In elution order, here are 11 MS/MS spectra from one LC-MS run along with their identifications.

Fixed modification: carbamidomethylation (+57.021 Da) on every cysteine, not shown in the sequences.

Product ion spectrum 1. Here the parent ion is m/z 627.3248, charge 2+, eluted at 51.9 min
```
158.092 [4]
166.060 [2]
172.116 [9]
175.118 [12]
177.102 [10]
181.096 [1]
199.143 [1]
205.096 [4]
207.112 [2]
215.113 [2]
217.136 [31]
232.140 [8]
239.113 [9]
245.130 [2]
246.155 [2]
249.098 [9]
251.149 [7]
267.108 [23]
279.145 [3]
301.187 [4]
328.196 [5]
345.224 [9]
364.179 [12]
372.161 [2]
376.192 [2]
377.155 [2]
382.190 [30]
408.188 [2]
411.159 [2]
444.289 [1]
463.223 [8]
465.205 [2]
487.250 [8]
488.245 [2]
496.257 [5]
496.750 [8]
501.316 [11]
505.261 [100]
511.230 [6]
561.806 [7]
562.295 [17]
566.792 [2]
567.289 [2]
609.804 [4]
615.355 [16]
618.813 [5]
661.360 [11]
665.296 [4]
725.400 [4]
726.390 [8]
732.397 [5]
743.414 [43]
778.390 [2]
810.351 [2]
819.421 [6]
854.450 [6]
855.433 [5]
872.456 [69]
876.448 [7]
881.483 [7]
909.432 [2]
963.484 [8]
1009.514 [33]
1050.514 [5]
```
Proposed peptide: MIHEQNGVLGR, 99%
Chemical formula: C52H88N18O16S; Share of listed intensity explained: 76%; Bonds covered: 10 of 10; Organism: Ruegeria pomeroyi; Neutral mass: 1252.635 Da
Peak identities:
```
158.092 [4] y1-17
166.060 [2] n/a
172.116 [9] n/a
175.118 [12] y1
177.102 [10] n/a
181.096 [1] n/a
199.143 [1] n/a
205.096 [4] n/a
207.112 [2] n/a
215.113 [2] y2-17
217.136 [31] a2
232.140 [8] y2
239.113 [9] internal HE-28
245.130 [2] b2
246.155 [2] n/a
249.098 [9] internal HE-18
251.149 [7] internal IH
267.108 [23] internal HE
279.145 [3] n/a
301.187 [4] n/a
328.196 [5] y3-17
345.224 [9] y3
364.179 [12] b3-18
372.161 [2] n/a
376.192 [2] n/a
377.155 [2] n/a
382.190 [30] b3
408.188 [2] n/a
411.159 [2] n/a
444.289 [1] y4
463.223 [8] n/a
465.205 [2] n/a
487.250 [8] n/a
488.245 [2] n/a
496.257 [5] y9-18^2
496.750 [8] y9-17^2
501.316 [11] y5
505.261 [100] y9^2
511.230 [6] b4
561.806 [7] y10^2
562.295 [17] n/a
566.792 [2] n/a
567.289 [2] n/a
609.804 [4] n/a
615.355 [16] y6
618.813 [5] precursor-17^2
661.360 [11] n/a
665.296 [4] n/a
725.400 [4] n/a
726.390 [8] y7-17
732.397 [5] n/a
743.414 [43] y7
778.390 [2] n/a
810.351 [2] b7
819.421 [6] n/a
854.450 [6] y8-18
855.433 [5] y8-17
872.456 [69] y8
876.448 [7] n/a
881.483 [7] n/a
909.432 [2] n/a
963.484 [8] n/a
1009.514 [33] y9
1050.514 [5] n/a
```

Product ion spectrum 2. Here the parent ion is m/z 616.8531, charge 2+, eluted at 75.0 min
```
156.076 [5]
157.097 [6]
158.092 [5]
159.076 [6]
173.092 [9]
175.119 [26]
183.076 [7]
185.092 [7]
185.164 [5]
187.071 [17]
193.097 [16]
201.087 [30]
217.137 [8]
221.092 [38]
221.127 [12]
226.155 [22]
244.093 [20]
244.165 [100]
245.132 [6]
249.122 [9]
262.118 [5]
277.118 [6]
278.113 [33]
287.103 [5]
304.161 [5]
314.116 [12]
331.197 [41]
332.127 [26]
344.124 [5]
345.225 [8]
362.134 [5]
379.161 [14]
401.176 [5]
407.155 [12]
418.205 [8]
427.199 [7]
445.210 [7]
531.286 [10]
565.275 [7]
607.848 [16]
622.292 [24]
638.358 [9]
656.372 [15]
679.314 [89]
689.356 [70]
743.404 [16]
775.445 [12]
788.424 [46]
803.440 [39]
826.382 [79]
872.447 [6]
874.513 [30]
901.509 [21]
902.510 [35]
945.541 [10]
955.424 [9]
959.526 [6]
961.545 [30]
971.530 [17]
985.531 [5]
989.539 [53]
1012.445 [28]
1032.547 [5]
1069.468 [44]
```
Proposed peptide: RIEVASFVSPK, 90%
Chemical formula: C56H93N15O16; Share of listed intensity explained: 32%; Bonds covered: 4 of 10; Organism: Ruegeria pomeroyi; Neutral mass: 1231.692 Da
Peak identities:
```
156.076 [5] n/a
157.097 [6] n/a
158.092 [5] n/a
159.076 [6] n/a
173.092 [9] n/a
175.119 [26] n/a
183.076 [7] n/a
185.092 [7] n/a
185.164 [5] n/a
187.071 [17] n/a
193.097 [16] n/a
201.087 [30] n/a
217.137 [8] n/a
221.092 [38] n/a
221.127 [12] n/a
226.155 [22] y2-18
244.093 [20] n/a
244.165 [100] y2
245.132 [6] n/a
249.122 [9] n/a
262.118 [5] n/a
277.118 [6] n/a
278.113 [33] n/a
287.103 [5] n/a
304.161 [5] n/a
314.116 [12] n/a
331.197 [41] y3
332.127 [26] n/a
344.124 [5] n/a
345.225 [8] n/a
362.134 [5] n/a
379.161 [14] n/a
401.176 [5] n/a
407.155 [12] n/a
418.205 [8] n/a
427.199 [7] n/a
445.210 [7] n/a
531.286 [10] n/a
565.275 [7] n/a
607.848 [16] precursor-18^2
622.292 [24] n/a
638.358 [9] b6-18
656.372 [15] b6
679.314 [89] n/a
689.356 [70] n/a
743.404 [16] n/a
775.445 [12] a7
788.424 [46] n/a
803.440 [39] b7
826.382 [79] n/a
872.447 [6] n/a
874.513 [30] a8
901.509 [21] n/a
902.510 [35] b8
945.541 [10] n/a
955.424 [9] n/a
959.526 [6] n/a
961.545 [30] a9
971.530 [17] b9-18
985.531 [5] n/a
989.539 [53] b9
1012.445 [28] n/a
1032.547 [5] n/a
1069.468 [44] n/a
```
Apparently also in the isolation window: YGGEFGGFNER (2+), giving 175.12 = y1 | 221.09 = b2 | 278.11 = b3 | 304.16 = y2 | 407.16 = b4 | 418.21 = y3 | 565.28 = y4 | 622.29 = y5 | 679.31 = y6 | 826.38 = y7 | 955.42 = y8 | 1012.45 = y9 | 1069.47 = y10

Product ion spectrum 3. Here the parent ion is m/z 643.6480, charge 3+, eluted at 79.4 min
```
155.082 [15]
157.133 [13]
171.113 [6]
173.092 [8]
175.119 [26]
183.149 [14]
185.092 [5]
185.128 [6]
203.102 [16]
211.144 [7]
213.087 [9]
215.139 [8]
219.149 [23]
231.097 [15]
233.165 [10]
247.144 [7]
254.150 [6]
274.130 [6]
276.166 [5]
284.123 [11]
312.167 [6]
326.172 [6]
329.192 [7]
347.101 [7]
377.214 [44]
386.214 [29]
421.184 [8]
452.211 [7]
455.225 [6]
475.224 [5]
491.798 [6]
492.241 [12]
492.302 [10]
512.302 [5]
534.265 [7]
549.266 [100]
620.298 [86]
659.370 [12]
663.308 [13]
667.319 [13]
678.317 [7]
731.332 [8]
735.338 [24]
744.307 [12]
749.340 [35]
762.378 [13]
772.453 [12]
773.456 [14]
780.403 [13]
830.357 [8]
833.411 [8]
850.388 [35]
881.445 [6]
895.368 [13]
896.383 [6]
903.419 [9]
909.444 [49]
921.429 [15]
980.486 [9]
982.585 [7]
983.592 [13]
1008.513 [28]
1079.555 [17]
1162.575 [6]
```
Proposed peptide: FVGPHEIEVATEAGDTTR, 99%
Chemical formula: C83H129N23O30; Share of listed intensity explained: 65%; Bonds covered: 13 of 17; Organism: Ruegeria pomeroyi; Neutral mass: 1927.922 Da
Peak identities:
```
155.082 [15] internal GP
157.133 [13] n/a
171.113 [6] internal VA
173.092 [8] internal AT
175.119 [26] y1
183.149 [14] n/a
185.092 [5] internal TT-18
185.128 [6] n/a
203.102 [16] internal TT
211.144 [7] n/a
213.087 [9] internal TE-18
215.139 [8] n/a
219.149 [23] a2
231.097 [15] internal TE
233.165 [10] n/a
247.144 [7] b2
254.150 [6] internal VGP
274.130 [6] n/a
276.166 [5] y2
284.123 [11] n/a
312.167 [6] n/a
326.172 [6] n/a
329.192 [7] n/a
347.101 [7] n/a
377.214 [44] y3
386.214 [29] n/a
421.184 [8] internal GPHE
452.211 [7] y9-18^2
455.225 [6] b8^2
475.224 [5] n/a
491.798 [6] n/a
492.241 [12] y4
492.302 [10] n/a
512.302 [5] n/a
534.265 [7] n/a
549.266 [100] y5
620.298 [86] y6
659.370 [12] n/a
663.308 [13] n/a
667.319 [13] b6
678.317 [7] n/a
731.332 [8] y7-18
735.338 [24] n/a
744.307 [12] n/a
749.340 [35] y7
762.378 [13] n/a
772.453 [12] n/a
773.456 [14] n/a
780.403 [13] b7
830.357 [8] n/a
833.411 [8] n/a
850.388 [35] y8
881.445 [6] a8
895.368 [13] n/a
896.383 [6] n/a
903.419 [9] y9-18
909.444 [49] b8
921.429 [15] y9
980.486 [9] n/a
982.585 [7] n/a
983.592 [13] n/a
1008.513 [28] b9
1079.555 [17] b10
1162.575 [6] n/a
```

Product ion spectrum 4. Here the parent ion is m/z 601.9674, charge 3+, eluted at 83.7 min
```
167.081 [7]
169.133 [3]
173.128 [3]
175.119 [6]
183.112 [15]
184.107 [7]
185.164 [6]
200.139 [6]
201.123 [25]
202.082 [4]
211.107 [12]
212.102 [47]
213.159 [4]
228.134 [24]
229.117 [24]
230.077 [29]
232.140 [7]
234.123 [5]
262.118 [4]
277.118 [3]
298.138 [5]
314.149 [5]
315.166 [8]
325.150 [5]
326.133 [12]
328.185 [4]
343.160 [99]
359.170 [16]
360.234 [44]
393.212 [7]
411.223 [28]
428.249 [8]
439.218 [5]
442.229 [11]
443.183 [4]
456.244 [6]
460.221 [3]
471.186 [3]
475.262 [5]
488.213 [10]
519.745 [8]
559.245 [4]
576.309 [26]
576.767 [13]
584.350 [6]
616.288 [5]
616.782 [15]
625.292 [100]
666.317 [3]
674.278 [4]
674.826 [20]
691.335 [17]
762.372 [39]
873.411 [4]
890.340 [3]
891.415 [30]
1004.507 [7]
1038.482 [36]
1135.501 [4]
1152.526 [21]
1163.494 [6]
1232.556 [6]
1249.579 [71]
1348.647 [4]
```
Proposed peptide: INDIVPNFEADTDKGR, 99%
Chemical formula: C77H122N22O28; Share of listed intensity explained: 89%; Bonds covered: 14 of 15; Organism: Ruegeria pomeroyi; Neutral mass: 1802.880 Da
Peak identities:
```
167.081 [7] n/a
169.133 [3] n/a
173.128 [3] n/a
175.119 [6] y1
183.112 [15] n/a
184.107 [7] internal PN-28
185.164 [6] internal IV-28
200.139 [6] a2
201.123 [25] internal DI-28
202.082 [4] internal ND-28
211.107 [12] b2-17
212.102 [47] internal PN
213.159 [4] internal IV
228.134 [24] b2
229.117 [24] internal DI
230.077 [29] internal ND
232.140 [7] y2
234.123 [5] internal NF-28
262.118 [4] internal NF
277.118 [3] internal FE
298.138 [5] n/a
314.149 [5] n/a
315.166 [8] a3
325.150 [5] b3-18
326.133 [12] b3-17
328.185 [4] internal DIV
343.160 [99] b3
359.170 [16] internal PNF
360.234 [44] y3
393.212 [7] n/a
411.223 [28] n/a
428.249 [8] a4
439.218 [5] b4-17
442.229 [11] internal NDIV
443.183 [4] n/a
456.244 [6] b4
460.221 [3] n/a
471.186 [3] n/a
475.262 [5] y4
488.213 [10] internal PNFE
519.745 [8] y9^2
559.245 [4] n/a
576.309 [26] y5
576.767 [13] y10^2
584.350 [6] n/a
616.288 [5] y11-18^2
616.782 [15] y11-17^2
625.292 [100] y11^2
666.317 [3] y12-17^2
674.278 [4] internal PNFEAD
674.826 [20] y12^2
691.335 [17] y6
762.372 [39] y7
873.411 [4] y8-18
890.340 [3] n/a
891.415 [30] y8
1004.507 [7] n/a
1038.482 [36] y9
1135.501 [4] y10-17
1152.526 [21] y10
1163.494 [6] n/a
1232.556 [6] y11-17
1249.579 [71] y11
1348.647 [4] y12
```

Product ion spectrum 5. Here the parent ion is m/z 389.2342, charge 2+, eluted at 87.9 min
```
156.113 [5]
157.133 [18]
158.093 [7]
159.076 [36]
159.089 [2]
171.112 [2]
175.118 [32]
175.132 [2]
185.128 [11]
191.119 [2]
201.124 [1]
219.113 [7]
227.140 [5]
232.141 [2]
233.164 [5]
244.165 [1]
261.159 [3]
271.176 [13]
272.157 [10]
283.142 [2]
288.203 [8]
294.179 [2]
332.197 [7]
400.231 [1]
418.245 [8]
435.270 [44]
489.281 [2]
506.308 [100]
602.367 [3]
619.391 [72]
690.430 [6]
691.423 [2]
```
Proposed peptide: SALAFLR, 99%
Chemical formula: C36H60N10O9; Share of listed intensity explained: 94%; Bonds covered: 6 of 6; Organism: Ruegeria pomeroyi; Neutral mass: 776.454 Da
Peak identities:
```
156.113 [5] n/a
157.133 [18] internal AL-28
158.093 [7] y1-17
159.076 [36] b2
159.089 [2] n/a
171.112 [2] n/a
175.118 [32] y1
175.132 [2] n/a
185.128 [11] internal AL
191.119 [2] internal AF-28
201.124 [1] n/a
219.113 [7] internal AF
227.140 [5] n/a
232.141 [2] n/a
233.164 [5] internal FL-28
244.165 [1] a3
261.159 [3] internal FL
271.176 [13] y2-17
272.157 [10] b3
283.142 [2] n/a
288.203 [8] y2
294.179 [2] n/a
332.197 [7] internal LAF
400.231 [1] n/a
418.245 [8] y3-17
435.270 [44] y3
489.281 [2] y4-17
506.308 [100] y4
602.367 [3] y5-17
619.391 [72] y5
690.430 [6] y6
691.423 [2] n/a
```

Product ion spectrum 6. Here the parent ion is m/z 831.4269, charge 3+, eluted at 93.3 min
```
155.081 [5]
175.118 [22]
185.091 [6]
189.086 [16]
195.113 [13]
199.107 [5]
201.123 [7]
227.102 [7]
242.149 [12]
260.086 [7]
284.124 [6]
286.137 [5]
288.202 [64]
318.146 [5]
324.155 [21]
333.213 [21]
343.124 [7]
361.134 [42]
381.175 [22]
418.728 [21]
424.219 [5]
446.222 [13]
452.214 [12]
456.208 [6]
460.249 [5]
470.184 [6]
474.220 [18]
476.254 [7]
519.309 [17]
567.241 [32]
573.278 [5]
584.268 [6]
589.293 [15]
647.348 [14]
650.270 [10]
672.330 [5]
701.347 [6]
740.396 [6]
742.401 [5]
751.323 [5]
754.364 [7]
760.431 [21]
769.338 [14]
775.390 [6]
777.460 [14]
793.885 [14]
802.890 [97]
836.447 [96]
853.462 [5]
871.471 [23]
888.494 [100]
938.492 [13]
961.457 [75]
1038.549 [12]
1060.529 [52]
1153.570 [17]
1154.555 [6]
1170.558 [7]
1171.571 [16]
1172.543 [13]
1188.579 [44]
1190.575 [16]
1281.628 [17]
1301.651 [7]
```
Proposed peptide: KGVQFSLQPPEGADTTPGYSVSVK, 90%
Chemical formula: C111H174N28O37; Share of listed intensity explained: 49%; Bonds covered: 10 of 23; Organism: Ruegeria pomeroyi; Neutral mass: 2491.259 Da
Peak identities:
```
155.081 [5] n/a
175.118 [22] n/a
185.091 [6] n/a
189.086 [16] n/a
195.113 [13] n/a
199.107 [5] n/a
201.123 [7] n/a
227.102 [7] n/a
242.149 [12] n/a
260.086 [7] n/a
284.124 [6] internal PEG
286.137 [5] n/a
288.202 [64] n/a
318.146 [5] internal PGY
324.155 [21] internal PPE
333.213 [21] y3
343.124 [7] n/a
361.134 [42] n/a
381.175 [22] internal PPEG
418.728 [21] y8^2
424.219 [5] n/a
446.222 [13] n/a
452.214 [12] internal QPPE
456.208 [6] n/a
460.249 [5] y9-18^2
470.184 [6] internal PEGAD
474.220 [18] n/a
476.254 [7] n/a
519.309 [17] y5
567.241 [32] internal PPEGAD
573.278 [5] n/a
584.268 [6] n/a
589.293 [15] n/a
647.348 [14] b6
650.270 [10] n/a
672.330 [5] n/a
701.347 [6] n/a
740.396 [6] n/a
742.401 [5] n/a
751.323 [5] n/a
754.364 [7] y15^2
760.431 [21] b7
769.338 [14] n/a
775.390 [6] n/a
777.460 [14] n/a
793.885 [14] y16-18^2
802.890 [97] y16^2
836.447 [96] y8
853.462 [5] n/a
871.471 [23] b8-17
888.494 [100] b8
938.492 [13] n/a
961.457 [75] n/a
1038.549 [12] y10
1060.529 [52] n/a
1153.570 [17] y11
1154.555 [6] n/a
1170.558 [7] n/a
1171.571 [16] n/a
1172.543 [13] n/a
1188.579 [44] n/a
1190.575 [16] n/a
1281.628 [17] y13
1301.651 [7] n/a
```

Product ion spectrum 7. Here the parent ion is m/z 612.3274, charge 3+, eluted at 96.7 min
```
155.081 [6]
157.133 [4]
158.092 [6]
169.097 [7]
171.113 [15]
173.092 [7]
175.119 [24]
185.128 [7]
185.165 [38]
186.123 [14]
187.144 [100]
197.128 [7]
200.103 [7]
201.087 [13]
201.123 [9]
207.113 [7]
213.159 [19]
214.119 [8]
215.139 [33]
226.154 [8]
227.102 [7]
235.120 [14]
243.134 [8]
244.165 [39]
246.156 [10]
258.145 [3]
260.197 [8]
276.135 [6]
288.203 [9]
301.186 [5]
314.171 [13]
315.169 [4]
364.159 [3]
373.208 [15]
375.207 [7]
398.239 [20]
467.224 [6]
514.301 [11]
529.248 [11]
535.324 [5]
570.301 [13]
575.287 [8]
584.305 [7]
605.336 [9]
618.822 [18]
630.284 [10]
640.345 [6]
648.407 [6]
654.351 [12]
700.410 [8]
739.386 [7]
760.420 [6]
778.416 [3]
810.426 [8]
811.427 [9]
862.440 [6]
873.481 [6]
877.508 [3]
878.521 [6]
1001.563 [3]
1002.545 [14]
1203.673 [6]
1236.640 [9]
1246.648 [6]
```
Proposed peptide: TLAELAPHEAATLAAMPK, 90%
Chemical formula: C81H135N21O25S; Share of listed intensity explained: 39%; Bonds covered: 8 of 17; Organism: Ruegeria pomeroyi; Neutral mass: 1833.960 Da
Peak identities:
```
155.081 [6] n/a
157.133 [4] n/a
158.092 [6] n/a
169.097 [7] n/a
171.113 [15] n/a
173.092 [7] n/a
175.119 [24] n/a
185.128 [7] n/a
185.165 [38] n/a
186.123 [14] n/a
187.144 [100] a2
197.128 [7] b2-18
200.103 [7] n/a
201.087 [13] n/a
201.123 [9] n/a
207.113 [7] n/a
213.159 [19] n/a
214.119 [8] n/a
215.139 [33] b2
226.154 [8] y2-18
227.102 [7] n/a
235.120 [14] n/a
243.134 [8] n/a
244.165 [39] y2
246.156 [10] n/a
258.145 [3] n/a
260.197 [8] n/a
276.135 [6] n/a
288.203 [9] n/a
301.186 [5] n/a
314.171 [13] internal LAE
315.169 [4] n/a
364.159 [3] internal PHE
373.208 [15] n/a
375.207 [7] y3
398.239 [20] n/a
467.224 [6] n/a
514.301 [11] n/a
529.248 [11] n/a
535.324 [5] n/a
570.301 [13] y11^2
575.287 [8] n/a
584.305 [7] n/a
605.336 [9] n/a
618.822 [18] y12^2
630.284 [10] n/a
640.345 [6] n/a
648.407 [6] n/a
654.351 [12] y13^2
700.410 [8] n/a
739.386 [7] n/a
760.420 [6] n/a
778.416 [3] n/a
810.426 [8] n/a
811.427 [9] n/a
862.440 [6] n/a
873.481 [6] y9
877.508 [3] n/a
878.521 [6] n/a
1001.563 [3] n/a
1002.545 [14] y10
1203.673 [6] n/a
1236.640 [9] y12
1246.648 [6] n/a
```

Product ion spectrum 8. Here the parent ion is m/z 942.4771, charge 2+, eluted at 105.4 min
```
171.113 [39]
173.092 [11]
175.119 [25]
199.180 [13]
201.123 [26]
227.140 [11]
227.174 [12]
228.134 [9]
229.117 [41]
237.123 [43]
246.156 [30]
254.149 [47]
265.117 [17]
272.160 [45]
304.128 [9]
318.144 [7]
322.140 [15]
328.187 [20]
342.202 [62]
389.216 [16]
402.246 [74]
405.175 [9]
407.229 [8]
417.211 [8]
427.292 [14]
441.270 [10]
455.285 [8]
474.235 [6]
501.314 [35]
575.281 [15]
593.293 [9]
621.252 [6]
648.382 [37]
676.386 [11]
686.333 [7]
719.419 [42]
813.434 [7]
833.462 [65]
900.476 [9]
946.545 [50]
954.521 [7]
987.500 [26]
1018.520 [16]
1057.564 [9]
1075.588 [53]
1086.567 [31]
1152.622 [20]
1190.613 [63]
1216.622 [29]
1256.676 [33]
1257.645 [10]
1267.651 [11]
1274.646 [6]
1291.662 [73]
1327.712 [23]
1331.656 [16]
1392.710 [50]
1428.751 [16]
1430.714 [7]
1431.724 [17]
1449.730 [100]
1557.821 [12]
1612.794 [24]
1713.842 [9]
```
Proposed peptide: VATYGTTDELNAFVGVAR, 99%
Chemical formula: C83H130N22O28; Share of listed intensity explained: 65%; Bonds covered: 15 of 17; Organism: Ruegeria pomeroyi; Neutral mass: 1882.940 Da
Peak identities:
```
171.113 [39] b2
173.092 [11] internal AT
175.119 [25] y1
199.180 [13] n/a
201.123 [26] n/a
227.140 [11] n/a
227.174 [12] n/a
228.134 [9] internal LN
229.117 [41] n/a
237.123 [43] internal TY-28
246.156 [30] y2
254.149 [47] b3-18
265.117 [17] internal TY
272.160 [45] b3
304.128 [9] internal TYG-18
318.144 [7] n/a
322.140 [15] internal TYG
328.187 [20] n/a
342.202 [62] n/a
389.216 [16] n/a
402.246 [74] y4
405.175 [9] n/a
407.229 [8] n/a
417.211 [8] b4-18
427.292 [14] n/a
441.270 [10] n/a
455.285 [8] n/a
474.235 [6] b5-18
501.314 [35] y5
575.281 [15] b6-18
593.293 [9] b6
621.252 [6] n/a
648.382 [37] y6
676.386 [11] n/a
686.333 [7] n/a
719.419 [42] y7
813.434 [7] n/a
833.462 [65] y8
900.476 [9] n/a
946.545 [50] y9
954.521 [7] n/a
987.500 [26] n/a
1018.520 [16] n/a
1057.564 [9] n/a
1075.588 [53] y10
1086.567 [31] n/a
1152.622 [20] n/a
1190.613 [63] y11
1216.622 [29] n/a
1256.676 [33] n/a
1257.645 [10] n/a
1267.651 [11] n/a
1274.646 [6] y12-17
1291.662 [73] y12
1327.712 [23] n/a
1331.656 [16] n/a
1392.710 [50] y13
1428.751 [16] n/a
1430.714 [7] n/a
1431.724 [17] y14-18
1449.730 [100] y14
1557.821 [12] n/a
1612.794 [24] y15
1713.842 [9] y16
```
Apparently also in the isolation window: DLVETAGIVSSHGSPLFR (2+), giving 229.12 = b2 | 328.19 = b3 | 686.33 = b7 | 813.43 = y7 | 987.50 = y9 | 1086.57 = y10 | 1256.68 = y12 | 1327.71 = y13 | 1428.75 = y14

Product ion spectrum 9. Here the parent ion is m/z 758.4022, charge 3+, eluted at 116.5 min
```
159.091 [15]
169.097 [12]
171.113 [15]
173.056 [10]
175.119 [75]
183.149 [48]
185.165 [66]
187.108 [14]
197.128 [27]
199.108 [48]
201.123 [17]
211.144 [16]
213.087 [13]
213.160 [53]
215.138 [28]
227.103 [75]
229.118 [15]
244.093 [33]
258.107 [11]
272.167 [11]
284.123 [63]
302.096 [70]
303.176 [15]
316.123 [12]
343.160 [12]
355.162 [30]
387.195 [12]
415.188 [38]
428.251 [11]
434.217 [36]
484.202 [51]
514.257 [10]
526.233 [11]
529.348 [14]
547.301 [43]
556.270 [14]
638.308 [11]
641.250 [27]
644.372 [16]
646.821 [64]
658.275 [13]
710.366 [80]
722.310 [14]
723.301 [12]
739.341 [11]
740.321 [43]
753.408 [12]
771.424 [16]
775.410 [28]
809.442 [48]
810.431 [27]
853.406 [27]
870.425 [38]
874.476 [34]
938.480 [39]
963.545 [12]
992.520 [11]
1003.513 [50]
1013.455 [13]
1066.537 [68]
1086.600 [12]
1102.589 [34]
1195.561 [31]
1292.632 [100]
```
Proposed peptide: VIASGLTEPIPEGAEVYLMQR, 99%
Chemical formula: C101H165N25O32S; Share of listed intensity explained: 62%; Bonds covered: 12 of 20; Organism: Ruegeria pomeroyi; Neutral mass: 2272.185 Da
Peak identities:
```
159.091 [15] n/a
169.097 [12] n/a
171.113 [15] internal GL
173.056 [10] n/a
175.119 [75] y1
183.149 [48] internal PI-28
185.165 [66] a2
187.108 [14] n/a
197.128 [27] internal LT-18
199.108 [48] internal EP-28
201.123 [17] internal EV-28
211.144 [16] internal PI
213.087 [13] n/a
213.160 [53] b2
215.138 [28] internal LT
227.103 [75] internal EP
229.118 [15] internal EV
244.093 [33] n/a
258.107 [11] internal EGA
272.167 [11] n/a
284.123 [63] internal PEG
302.096 [70] n/a
303.176 [15] y2
316.123 [12] n/a
343.160 [12] n/a
355.162 [30] internal PEGA
387.195 [12] n/a
415.188 [38] n/a
428.251 [11] b5
434.217 [36] y3
484.202 [51] internal PEGAE
514.257 [10] n/a
526.233 [11] n/a
529.348 [14] n/a
547.301 [43] y4
556.270 [14] n/a
638.308 [11] y11-17^2
641.250 [27] n/a
644.372 [16] n/a
646.821 [64] y11^2
658.275 [13] n/a
710.366 [80] y5
722.310 [14] n/a
723.301 [12] n/a
739.341 [11] n/a
740.321 [43] n/a
753.408 [12] b8-18
771.424 [16] b8
775.410 [28] n/a
809.442 [48] y6
810.431 [27] n/a
853.406 [27] n/a
870.425 [38] n/a
874.476 [34] n/a
938.480 [39] y7
963.545 [12] b10-18
992.520 [11] n/a
1003.513 [50] n/a
1013.455 [13] n/a
1066.537 [68] y9
1086.600 [12] n/a
1102.589 [34] n/a
1195.561 [31] n/a
1292.632 [100] y11
```

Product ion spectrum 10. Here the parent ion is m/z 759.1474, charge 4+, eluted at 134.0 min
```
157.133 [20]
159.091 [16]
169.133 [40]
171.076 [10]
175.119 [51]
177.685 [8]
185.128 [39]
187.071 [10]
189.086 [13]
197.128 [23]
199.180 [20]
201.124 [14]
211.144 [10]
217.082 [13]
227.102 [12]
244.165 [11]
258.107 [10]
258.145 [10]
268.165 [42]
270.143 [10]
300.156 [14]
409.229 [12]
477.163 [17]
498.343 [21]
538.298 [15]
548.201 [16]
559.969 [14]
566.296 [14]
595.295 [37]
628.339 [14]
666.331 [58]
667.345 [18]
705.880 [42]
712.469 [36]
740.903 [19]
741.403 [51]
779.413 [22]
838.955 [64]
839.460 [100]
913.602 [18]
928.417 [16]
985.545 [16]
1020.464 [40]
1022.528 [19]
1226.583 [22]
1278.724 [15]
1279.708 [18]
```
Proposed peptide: ESYDAILTHDVIPVAMGGDHSITLPILR, 90%
Chemical formula: C135H217N35O42S; Share of listed intensity explained: 39%; Bonds covered: 7 of 27; Organism: Ruegeria pomeroyi; Neutral mass: 3032.560 Da
Peak identities:
```
157.133 [20] n/a
159.091 [16] n/a
169.133 [40] n/a
171.076 [10] n/a
175.119 [51] y1
177.685 [8] n/a
185.128 [39] n/a
187.071 [10] n/a
189.086 [13] a2
197.128 [23] n/a
199.180 [20] n/a
201.124 [14] n/a
211.144 [10] n/a
217.082 [13] b2
227.102 [12] n/a
244.165 [11] n/a
258.107 [10] n/a
258.145 [10] n/a
268.165 [42] internal PVA
270.143 [10] n/a
300.156 [14] internal DAI
409.229 [12] n/a
477.163 [17] b4-18
498.343 [21] y4
538.298 [15] n/a
548.201 [16] b5-18
559.969 [14] n/a
566.296 [14] n/a
595.295 [37] n/a
628.339 [14] n/a
666.331 [58] n/a
667.345 [18] n/a
705.880 [42] n/a
712.469 [36] y6
740.903 [19] y14^2
741.403 [51] n/a
779.413 [22] n/a
838.955 [64] y16^2
839.460 [100] y16^2 13C
913.602 [18] n/a
928.417 [16] n/a
985.545 [16] n/a
1020.464 [40] n/a
1022.528 [19] n/a
1226.583 [22] b11-18
1278.724 [15] y12
1279.708 [18] n/a
```

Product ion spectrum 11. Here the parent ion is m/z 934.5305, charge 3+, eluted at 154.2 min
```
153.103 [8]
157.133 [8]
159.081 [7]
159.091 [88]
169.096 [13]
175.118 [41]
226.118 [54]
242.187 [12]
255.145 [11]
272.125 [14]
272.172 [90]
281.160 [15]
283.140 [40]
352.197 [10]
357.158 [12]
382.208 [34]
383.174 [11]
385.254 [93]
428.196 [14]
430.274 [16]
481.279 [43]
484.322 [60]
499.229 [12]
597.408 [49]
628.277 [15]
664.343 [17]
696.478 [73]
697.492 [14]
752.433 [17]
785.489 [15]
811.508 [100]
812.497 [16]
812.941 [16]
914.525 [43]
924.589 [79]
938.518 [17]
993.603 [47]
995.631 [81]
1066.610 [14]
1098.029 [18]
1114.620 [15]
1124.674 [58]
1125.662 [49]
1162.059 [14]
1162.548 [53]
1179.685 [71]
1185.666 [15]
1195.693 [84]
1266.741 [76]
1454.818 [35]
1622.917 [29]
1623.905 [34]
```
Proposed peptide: LKPGQVVSLAWPAGMAAEALDVLVLPR, 99%
Chemical formula: C129H213N33O34S; Share of listed intensity explained: 75%; Bonds covered: 16 of 26; Organism: Ruegeria pomeroyi; Neutral mass: 2800.570 Da
Peak identities:
```
153.103 [8] n/a
157.133 [8] n/a
159.081 [7] n/a
159.091 [88] immonium W
169.096 [13] internal PA
175.118 [41] y1
226.118 [54] internal PAG
242.187 [12] b2
255.145 [11] y2-17
272.125 [14] internal AAE
272.172 [90] y2
281.160 [15] n/a
283.140 [40] internal PGQ
352.197 [10] n/a
357.158 [12] internal PAGM
382.208 [34] internal PGQV
383.174 [11] n/a
385.254 [93] y3
428.196 [14] internal PAGMA
430.274 [16] n/a
481.279 [43] internal PGQVV
484.322 [60] y4
499.229 [12] n/a
597.408 [49] y5
628.277 [15] n/a
664.343 [17] n/a
696.478 [73] y6
697.492 [14] n/a
752.433 [17] n/a
785.489 [15] n/a
811.508 [100] y7
812.497 [16] n/a
812.941 [16] n/a
914.525 [43] n/a
924.589 [79] y8
938.518 [17] n/a
993.603 [47] b10
995.631 [81] y9
1066.610 [14] n/a
1098.029 [18] n/a
1114.620 [15] n/a
1124.674 [58] y10
1125.662 [49] n/a
1162.059 [14] n/a
1162.548 [53] n/a
1179.685 [71] b11
1185.666 [15] n/a
1195.693 [84] y11
1266.741 [76] y12
1454.818 [35] y14
1622.917 [29] y16
1623.905 [34] n/a
```

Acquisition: The study's record names Alteromonas macleodii and Ruegeria pomeroyi DSS-3. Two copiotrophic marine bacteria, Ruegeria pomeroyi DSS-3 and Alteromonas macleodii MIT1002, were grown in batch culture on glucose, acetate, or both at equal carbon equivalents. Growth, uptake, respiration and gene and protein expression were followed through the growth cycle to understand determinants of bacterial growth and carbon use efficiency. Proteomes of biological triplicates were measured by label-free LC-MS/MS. The sample: strain: DSS-3; material: cells; medium: acetate. Peptides were generated by digestion with trypsin. The instrument used was Orbitrap Fusion.